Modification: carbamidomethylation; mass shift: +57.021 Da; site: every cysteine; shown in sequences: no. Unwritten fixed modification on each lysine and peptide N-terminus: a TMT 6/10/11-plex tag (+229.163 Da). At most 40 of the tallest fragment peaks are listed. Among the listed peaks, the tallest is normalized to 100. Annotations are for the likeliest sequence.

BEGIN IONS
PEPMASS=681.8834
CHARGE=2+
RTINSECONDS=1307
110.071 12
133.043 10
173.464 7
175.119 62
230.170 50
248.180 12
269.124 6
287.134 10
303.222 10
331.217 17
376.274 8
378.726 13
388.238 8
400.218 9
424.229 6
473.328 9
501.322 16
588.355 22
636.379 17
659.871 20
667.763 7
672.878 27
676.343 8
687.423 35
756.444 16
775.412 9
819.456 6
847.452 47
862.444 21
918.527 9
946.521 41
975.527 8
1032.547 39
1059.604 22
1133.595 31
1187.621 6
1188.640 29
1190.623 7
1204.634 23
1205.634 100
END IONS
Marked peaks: 175.119 y1 | 676.343 y5 | 775.412 y6 | 862.444 y7 | 975.527 y8 | 1032.547 y9 | 331.217 b1 | 388.238 b2 | 501.322 b3 | 588.355 b4 | 687.423 b5 | 847.452 b6 | 946.521 b7 | 1059.604 b8 | 1188.640 b9 | 287.134 y2-NH3 | 400.218 y3-NH3 | 303.222 a1 | 473.328 a3 | 819.456 a6 | 918.527 a7 | 672.878 precursor-H2O++ | 133.043 immonium C(cam) | 230.170 intact tag
Proposed peptides:
* TGLSVCVLER, probability 0.99
Modified residues: only the fixed ones
Molecular formula: C55[13C]4H104N15[15N]O18S
Precursor mass error: -1.3 ppm
Bonds covered: 9 of 9
Protein: Cholesterol oxidase (CTHT_0027980, G0S7F7)
Species: Chaetomium thermophilum
Residues whose order the peaks leave open: none

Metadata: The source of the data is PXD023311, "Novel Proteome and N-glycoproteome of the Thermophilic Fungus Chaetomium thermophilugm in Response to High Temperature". Biological source: Thermochaetoides thermophila. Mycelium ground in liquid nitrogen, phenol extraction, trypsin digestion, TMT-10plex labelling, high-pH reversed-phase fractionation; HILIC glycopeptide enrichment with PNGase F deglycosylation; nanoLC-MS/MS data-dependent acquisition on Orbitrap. Sample conditions: strain: CGMCC 3.17990; material: mycelium; medium: CCM medium; time: 3 days growth; temperature: 30, 50 and 55 °C mixed in one TMT set; fraction: 10. Proteins were digested with trypsin. The fragmentation method was HCD, and the measurements were made on Q Exactive Plus.